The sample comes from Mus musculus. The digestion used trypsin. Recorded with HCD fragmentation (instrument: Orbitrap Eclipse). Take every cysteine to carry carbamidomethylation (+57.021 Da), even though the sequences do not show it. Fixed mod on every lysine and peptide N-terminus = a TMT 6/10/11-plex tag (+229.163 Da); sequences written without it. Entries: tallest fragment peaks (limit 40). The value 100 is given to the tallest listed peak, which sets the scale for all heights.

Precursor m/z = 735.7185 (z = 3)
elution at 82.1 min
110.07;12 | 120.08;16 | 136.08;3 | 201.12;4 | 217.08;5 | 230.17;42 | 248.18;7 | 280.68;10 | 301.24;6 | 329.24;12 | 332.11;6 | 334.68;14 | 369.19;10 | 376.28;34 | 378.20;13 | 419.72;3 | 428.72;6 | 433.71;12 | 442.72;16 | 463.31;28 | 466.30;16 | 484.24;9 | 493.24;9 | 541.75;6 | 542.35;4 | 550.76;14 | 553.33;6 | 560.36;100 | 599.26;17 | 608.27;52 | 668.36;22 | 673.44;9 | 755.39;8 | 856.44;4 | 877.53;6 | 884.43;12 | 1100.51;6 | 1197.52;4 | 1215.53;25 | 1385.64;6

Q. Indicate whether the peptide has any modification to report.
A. No, none to report.

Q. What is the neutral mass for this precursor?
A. It is 2204.134 Da, since (m/z − 1.00728) × 3 gives that value.

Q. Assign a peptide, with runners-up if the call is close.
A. VHSDSETDDIGFIPSK (prob. 99%)

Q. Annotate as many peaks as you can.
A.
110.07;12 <imm(H)> | 120.08;16 <imm(F)> | 136.08;3 <none> | 201.12;4 <none> | 217.08;5 <int. SE> | 230.17;42 <tag ion> | 248.18;7 <none> | 280.68;10 <y3^2> | 301.24;6 <a1> | 329.24;12 <b1> | 332.11;6 <int. DSE> | 334.68;14 <b4^2> | 369.19;10 <b5-H2O^2> | 376.28;34 <y1> | 378.20;13 <b5^2> | 419.72;3 <none> | 428.72;6 <none> | 433.71;12 <b6-H2O^2> | 442.72;16 <b6^2> | 463.31;28 <y2> | 466.30;16 <b2> | 484.24;9 <b7-H2O^2> | 493.24;9 <b7^2> | 541.75;6 <b8-H2O^2> | 542.35;4 <y3-H2O> | 550.76;14 <b8^2> | 553.33;6 <b3> | 560.36;100 <y3> | 599.26;17 <b9-H2O^2> | 608.27;52 <b9^2> | 668.36;22 <b4> | 673.44;9 <y4> | 755.39;8 <b5> | 856.44;4 <a6> | 877.53;6 <y6> | 884.43;12 <b6> | 1100.51;6 <b8> | 1197.52;4 <b9-H2O> | 1215.53;25 <b9> | 1385.64;6 <b11>

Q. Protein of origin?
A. Disks large homolog 4 (Dlg4, Q62108), residues 476 to 491.

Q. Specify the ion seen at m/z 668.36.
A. It is b4 at m/z 668.36: the first 4 residues (VHSD), charge 1+.